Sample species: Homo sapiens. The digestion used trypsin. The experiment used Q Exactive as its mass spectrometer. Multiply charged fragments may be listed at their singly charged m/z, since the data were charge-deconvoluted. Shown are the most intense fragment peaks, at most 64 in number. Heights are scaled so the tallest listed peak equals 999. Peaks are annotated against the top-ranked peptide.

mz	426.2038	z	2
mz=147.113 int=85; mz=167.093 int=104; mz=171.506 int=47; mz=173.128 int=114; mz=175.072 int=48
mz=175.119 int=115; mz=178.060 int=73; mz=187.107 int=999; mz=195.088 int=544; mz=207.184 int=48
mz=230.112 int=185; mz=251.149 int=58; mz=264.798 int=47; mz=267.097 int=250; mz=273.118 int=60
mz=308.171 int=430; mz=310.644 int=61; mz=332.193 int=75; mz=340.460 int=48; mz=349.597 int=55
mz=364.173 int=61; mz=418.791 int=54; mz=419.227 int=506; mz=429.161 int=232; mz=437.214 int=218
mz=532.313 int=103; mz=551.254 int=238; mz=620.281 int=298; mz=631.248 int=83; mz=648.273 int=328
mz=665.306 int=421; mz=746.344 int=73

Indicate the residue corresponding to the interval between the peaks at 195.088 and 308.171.
The match is leucine or isoleucine (L/I): gap 113.083, residue mass 113.084.

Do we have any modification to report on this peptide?
None.

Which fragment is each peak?
187.107,y2 +PA
195.088,b2 +GH
308.171,b3 +L
437.214,b4 +E
551.254,b5 +N
665.306,b6 +N
648.273,b6-NH3
167.093,a2
251.149,int HL

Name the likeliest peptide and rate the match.
GHLENNPA (confident)

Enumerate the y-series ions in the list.
y2.

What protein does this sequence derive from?
Putative ribosomal protein uL10-like (RPLP0P6, Q8NHW5), residues 67 to 74 (shared; other genes: 1).